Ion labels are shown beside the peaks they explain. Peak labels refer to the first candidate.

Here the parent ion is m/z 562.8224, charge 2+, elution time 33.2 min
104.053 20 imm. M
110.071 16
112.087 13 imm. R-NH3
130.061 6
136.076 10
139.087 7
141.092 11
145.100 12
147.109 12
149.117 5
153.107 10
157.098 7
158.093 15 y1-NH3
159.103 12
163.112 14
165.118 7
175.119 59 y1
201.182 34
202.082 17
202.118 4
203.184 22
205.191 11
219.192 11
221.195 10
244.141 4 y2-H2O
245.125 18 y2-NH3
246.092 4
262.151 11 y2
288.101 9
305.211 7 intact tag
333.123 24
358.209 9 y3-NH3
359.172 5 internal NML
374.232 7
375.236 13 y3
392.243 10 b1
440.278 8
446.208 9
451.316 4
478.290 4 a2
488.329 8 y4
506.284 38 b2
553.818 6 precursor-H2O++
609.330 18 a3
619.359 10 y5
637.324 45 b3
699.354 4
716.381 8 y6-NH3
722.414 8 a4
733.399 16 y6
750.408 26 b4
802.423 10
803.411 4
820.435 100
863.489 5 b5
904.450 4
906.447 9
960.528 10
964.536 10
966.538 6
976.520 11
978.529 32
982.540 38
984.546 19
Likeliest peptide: [+304.2054]-SNMLLSR (very high)
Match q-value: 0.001

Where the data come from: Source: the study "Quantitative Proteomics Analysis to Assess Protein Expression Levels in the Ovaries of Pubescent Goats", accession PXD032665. The sample was taken from Capra hircus. The sample: strain: Anhui white goat; material: ovary; itraq mix: prepubertal and pubertal ovaries. Protease: trypsin. Instrument for these spectra: Q Exactive HF.